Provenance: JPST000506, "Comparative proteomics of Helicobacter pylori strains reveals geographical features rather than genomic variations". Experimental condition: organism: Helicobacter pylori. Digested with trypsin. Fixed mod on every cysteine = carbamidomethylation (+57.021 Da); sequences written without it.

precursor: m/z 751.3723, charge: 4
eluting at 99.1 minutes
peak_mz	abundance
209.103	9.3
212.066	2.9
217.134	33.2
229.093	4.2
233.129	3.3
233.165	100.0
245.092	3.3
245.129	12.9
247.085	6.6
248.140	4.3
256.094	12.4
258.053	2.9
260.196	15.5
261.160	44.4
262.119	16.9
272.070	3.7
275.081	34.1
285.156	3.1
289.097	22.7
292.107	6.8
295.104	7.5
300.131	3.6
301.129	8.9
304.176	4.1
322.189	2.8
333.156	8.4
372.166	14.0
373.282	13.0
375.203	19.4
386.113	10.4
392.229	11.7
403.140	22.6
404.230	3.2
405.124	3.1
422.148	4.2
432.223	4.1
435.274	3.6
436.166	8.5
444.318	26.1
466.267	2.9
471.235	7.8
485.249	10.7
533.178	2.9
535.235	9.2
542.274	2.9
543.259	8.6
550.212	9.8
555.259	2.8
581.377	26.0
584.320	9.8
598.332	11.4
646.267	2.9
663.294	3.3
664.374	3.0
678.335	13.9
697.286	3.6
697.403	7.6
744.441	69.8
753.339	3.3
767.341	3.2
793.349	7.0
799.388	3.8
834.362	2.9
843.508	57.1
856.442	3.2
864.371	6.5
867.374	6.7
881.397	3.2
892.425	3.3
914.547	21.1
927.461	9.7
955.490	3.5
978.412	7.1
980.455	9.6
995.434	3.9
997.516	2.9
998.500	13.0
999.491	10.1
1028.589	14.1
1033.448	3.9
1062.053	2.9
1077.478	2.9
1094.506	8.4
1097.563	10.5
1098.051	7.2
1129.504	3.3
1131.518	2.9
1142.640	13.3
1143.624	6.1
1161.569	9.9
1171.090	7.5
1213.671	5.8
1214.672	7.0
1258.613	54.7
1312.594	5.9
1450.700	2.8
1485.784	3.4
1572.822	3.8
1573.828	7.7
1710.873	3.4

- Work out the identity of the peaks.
  260.196 (y2), 373.282 (y3), 444.318 (y4), 581.377 (y5), 744.441 (y6), 843.508 (y7), 914.547 (y8), 1028.589 (y9), 1142.640 (y10), 1213.671 (y11), 1485.784 (y14), 1572.822 (y15), 261.160 (b2), 375.203 (b3), 535.235 (b4), 663.294 (b5), 881.397 (b7), 995.434 (b8), 1094.506 (b9), 646.267 (b5-17), 864.371 (b7-17), 978.412 (b8-17), 1077.478 (b9-17), 233.165 (a2), 209.103 (internal AH), 229.093 (internal NN), 247.085 (internal NC-28), 262.119 (internal FN), 275.081 (internal NC), 285.156 (internal ANV), 289.097 (internal CQ), 300.131 (internal ANN), 301.129 (internal YH), 322.189 (internal HAL), 333.156 (internal FAN), 372.166 (internal YHA), 403.140 (internal NCQ), 422.148 (internal FNC), 432.223 (internal FANV), 435.274 (internal HALL), 436.166 (internal CQF), 471.235 (internal AVYH), 485.249 (internal YHAL), 550.212 (internal FNCQ), 1214.672 (y11+i)

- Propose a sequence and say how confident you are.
  LFNCQFANVQAHSGSQANNAVYHALLK (99%)

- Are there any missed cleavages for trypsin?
  Zero.

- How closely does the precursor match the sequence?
  The calculated m/z is 751.3727, so the error is -0.5 ppm.

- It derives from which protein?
  Serine hydroxymethyltransferase (glyA, P56089, Helicobacter pylori), residues 82 to 108.

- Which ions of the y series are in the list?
  y2, y3, y4, y5, y6, y7, y8, y9, y10, y11, y14 and y15.